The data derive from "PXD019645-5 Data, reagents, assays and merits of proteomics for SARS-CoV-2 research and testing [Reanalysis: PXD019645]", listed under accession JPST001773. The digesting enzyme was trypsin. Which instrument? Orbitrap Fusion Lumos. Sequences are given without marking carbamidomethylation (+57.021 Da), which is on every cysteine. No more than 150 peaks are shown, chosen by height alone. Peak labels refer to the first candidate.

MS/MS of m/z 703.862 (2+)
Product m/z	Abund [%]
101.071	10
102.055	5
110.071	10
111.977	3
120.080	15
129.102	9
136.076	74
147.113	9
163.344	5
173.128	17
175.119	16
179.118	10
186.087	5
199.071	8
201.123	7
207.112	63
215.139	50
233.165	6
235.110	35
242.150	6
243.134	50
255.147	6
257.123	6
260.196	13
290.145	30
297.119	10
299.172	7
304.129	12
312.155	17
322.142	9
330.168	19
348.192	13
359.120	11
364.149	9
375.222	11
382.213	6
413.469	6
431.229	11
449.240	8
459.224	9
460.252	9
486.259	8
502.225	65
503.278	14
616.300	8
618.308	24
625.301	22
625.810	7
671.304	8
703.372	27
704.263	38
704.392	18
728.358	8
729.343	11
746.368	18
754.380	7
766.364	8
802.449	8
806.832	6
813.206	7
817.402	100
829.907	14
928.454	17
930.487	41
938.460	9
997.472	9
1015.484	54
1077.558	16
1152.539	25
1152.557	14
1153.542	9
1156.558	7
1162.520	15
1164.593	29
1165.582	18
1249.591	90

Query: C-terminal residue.
Lysine, i.e. K.

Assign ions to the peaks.
147.113 (y_1); 260.196 (y_2); 375.222 (y_3); 503.278 (y_4); 618.308 (y_5); 746.368 (y_6); 817.402 (y_7); 930.487 (y_8); 1077.558 (y_9); 1164.593 (y_10); 243.134 (b_2); 330.168 (b_3); 129.102 (y_1-H2O); 486.259 (y_4-NH3); 728.358 (y_6-H2O); 729.343 (y_6-NH3); 312.155 (b_3-H2O); 459.224 (b_4-H2O); 1015.484 (b_9-NH3); 215.139 (a_2); 348.192 (int SFL); 359.120 (int DQD); 364.149 (int ESF); 460.252 (int FLAQ); 101.071 (Imm-Q); 102.055 (Imm-E); 120.080 (Imm-F)

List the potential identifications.
LESFLAQDQDLK - 99%

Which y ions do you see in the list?
y1, y2, y3, y4, y5, y6, y7, y8, y9 and y10.

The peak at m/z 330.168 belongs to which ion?
The identity of the m/z 330.168 peak is b_3: the first 3 residues (LES), charge 1+.

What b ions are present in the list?
b2 and b3.

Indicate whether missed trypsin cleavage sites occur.
Zero.